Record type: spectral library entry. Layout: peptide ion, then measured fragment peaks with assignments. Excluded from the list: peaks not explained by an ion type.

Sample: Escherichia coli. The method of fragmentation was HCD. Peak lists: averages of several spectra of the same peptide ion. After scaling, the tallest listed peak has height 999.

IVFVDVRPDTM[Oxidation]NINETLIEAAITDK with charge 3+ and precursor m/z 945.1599
> 1317.683 384 (y12)
> 1311.157 395 (y23^2+)
> 1302.661 161 (y23-NH3^2+)
> 1279.154 182 (y23-CH4SO^2+)
> 1237.630 175 (y22^2+)
> 1227.642 138 (b22-NH3^2+)
> 1203.650 152 (y11)
> 1188.089 222 (y21^2+)
> 1130.571 350 (y20^2+)
> 1074.593 762 (y10)
> 973.555 234 (y9)
> 939.474 143 (parent-NH3^3+)
> 880.442 111 (b15^2+)
> 860.471 371 (y8)
> 829.497 209 (b7)
> 807.415 88 (b14-NH3^2+)
> 747.389 318 (y7)
> 618.350 189 (y6)
> 476.275 155 (y4)
> 363.187 236 (y3)
> 360.229 295 (b3)
> 357.177 134 (internal INE)
> 330.166 133 (internal ITD)
> 312.155 199 (internal ITD-H2O)
> 244.094 112 (internal NE)
> 213.160 765 (b2)
> 185.165 999 (a2)
> 147.113 159 (y1)
> 130.087 79 (y1-NH3)
> 129.102 334 (y1-H2O)
> 120.081 300 (immonium F)
Conf.: 99%

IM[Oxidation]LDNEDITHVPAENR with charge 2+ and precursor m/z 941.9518
> 1622.787 68 (y14)
> 1510.706 52 (y13 13C)
> 1509.702 40 (y13)
> 1394.666 61 (b12)
> 1377.643 27 (b12-NH3)
> 1280.629 48 (y11)
> 1151.581 105 (y10)
> 1134.556 38 (y10-NH3)
> 1036.559 103 (y9)
> 923.472 237 (y8)
> 822.425 178 (y7)
> 783.363 37 (b7-CH4SO)
> 685.364 217 (y6)
> 586.296 999 (y5)
> 569.271 108 (y5-NH3)
> 489.241 58 (b4)
> 474.149 39 (internal DNED)
> 376.156 37 (internal M[Oxidation]LD)
> 374.212 38 (b3)
> 338.182 39 (internal THV)
> 298.141 30 (internal PAE)
> 289.162 195 (y2)
> 272.137 58 (y2-NH3)
> 261.127 257 (b2)
> 239.115 48 (internal TH)
> 233.133 64 (a2)
> 197.129 118 (b2-CH4SO)
> 175.119 280 (y1)
> 158.093 42 (y1-NH3)
> 112.087 50 (immonium R-NH3)
> 110.071 337 (immonium H)
Conf.: 99%